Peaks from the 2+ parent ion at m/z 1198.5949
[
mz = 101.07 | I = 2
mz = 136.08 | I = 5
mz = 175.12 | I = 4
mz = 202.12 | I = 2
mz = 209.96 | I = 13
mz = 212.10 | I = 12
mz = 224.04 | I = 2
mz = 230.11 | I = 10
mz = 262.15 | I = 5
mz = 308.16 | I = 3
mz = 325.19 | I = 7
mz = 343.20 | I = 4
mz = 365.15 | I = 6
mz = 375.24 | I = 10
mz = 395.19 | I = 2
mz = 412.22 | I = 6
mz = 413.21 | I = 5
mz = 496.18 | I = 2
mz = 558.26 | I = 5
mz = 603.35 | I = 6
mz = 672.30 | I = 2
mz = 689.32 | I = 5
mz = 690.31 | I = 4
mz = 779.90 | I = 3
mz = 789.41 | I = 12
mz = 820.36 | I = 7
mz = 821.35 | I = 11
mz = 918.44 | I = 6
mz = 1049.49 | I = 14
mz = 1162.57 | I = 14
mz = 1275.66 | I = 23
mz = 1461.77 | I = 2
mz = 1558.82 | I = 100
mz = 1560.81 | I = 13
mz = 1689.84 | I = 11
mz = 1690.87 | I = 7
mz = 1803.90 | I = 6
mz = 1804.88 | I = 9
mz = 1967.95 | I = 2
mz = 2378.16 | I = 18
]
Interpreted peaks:
| m/z | ion |
|---|---|
| 175.12 | y1 |
| 262.15 | y2 |
| 375.24 | y3 |
| 603.35 | y5 |
| 789.41 | y7 |
| 918.44 | y8 |
| 1049.49 | y9 |
| 1162.57 | y10 |
| 1275.66 | y11 |
| 1461.77 | y13 |
| 1558.82 | y14 |
| 779.90 | y14^2 |
| 1689.84 | y15 |
| 1803.90 | y16 |
| 230.11 | b2 |
| 343.20 | b3 |
| 212.10 | b2-H2O |
| 325.19 | b3-H2O |
| 412.22 | b4-H2O |
| 413.21 | b4-NH3 |
| 689.32 | b6-H2O |
| 690.31 | b6-NH3 |
| 820.36 | b7-H2O |
| 821.35 | b7-NH3 |
| 101.07 | a1 |
| 202.12 | a2 |
| 365.15 | SYN internal |
| 496.18 | SYNM internal |
| 136.08 | imm Y |
Potential peptides:
- QTISYNMPSVLLMEGELDISR - 99%
Formula: C103H170N26O35S2; Calculated monoisotopic mass: 2395.1763 Da; Precursor mass error: -0.5 ppm; Backbone bonds with an ion: 15 of 20; Species: Bacillus subtilis; Precursor neutral mass: 2395.175 Da

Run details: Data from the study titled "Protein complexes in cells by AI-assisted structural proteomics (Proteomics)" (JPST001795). Sampled organism(s): Bacillus subtilis subsp. subtilis str. 168. Experimental condition: strain: 168. The digesting enzyme was trypsin. Instrument of acquisition: Q Exactive.